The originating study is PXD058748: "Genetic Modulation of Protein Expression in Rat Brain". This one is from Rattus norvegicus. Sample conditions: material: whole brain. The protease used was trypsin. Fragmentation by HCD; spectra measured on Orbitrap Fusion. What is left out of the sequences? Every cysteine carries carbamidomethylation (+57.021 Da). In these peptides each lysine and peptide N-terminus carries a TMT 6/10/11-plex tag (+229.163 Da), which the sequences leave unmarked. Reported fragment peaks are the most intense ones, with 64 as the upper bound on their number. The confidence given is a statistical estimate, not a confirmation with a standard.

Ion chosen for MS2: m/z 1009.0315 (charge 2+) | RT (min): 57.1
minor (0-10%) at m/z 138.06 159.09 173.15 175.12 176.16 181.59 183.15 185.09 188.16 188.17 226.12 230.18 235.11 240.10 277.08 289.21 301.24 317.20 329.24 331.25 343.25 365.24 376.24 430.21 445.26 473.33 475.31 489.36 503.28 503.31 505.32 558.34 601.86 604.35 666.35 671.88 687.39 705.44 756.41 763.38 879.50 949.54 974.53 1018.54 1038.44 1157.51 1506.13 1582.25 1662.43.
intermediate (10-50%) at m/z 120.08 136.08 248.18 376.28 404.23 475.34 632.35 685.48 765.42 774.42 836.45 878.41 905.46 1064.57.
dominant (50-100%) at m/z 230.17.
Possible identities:
  SSVEMDCFFPLVK [almost certain]
Formula: C86[13C]8H147N17[15N]2O25S2
Calculated mass: 2016.0466 Da
Bonds covered: 10 of 12
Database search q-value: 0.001
Precursor neutral mass: 2016.048 Da
Peak assignments: 376.28 is y1 +K; 475.34 is y2 +V; 685.48 is y4 +PL; 317.20 is b1 +S; 404.23 is b2 +S; 503.31 is b3 +V; 632.35 is b4 +E; 763.38 is b5 +M; 878.41 is b6 +D; 1038.44 is b7 +C; 289.21 is a1; 376.24 is a2; 475.31 is a3; 604.35 is a4; 120.08 is immonium F; 230.17 is whole tag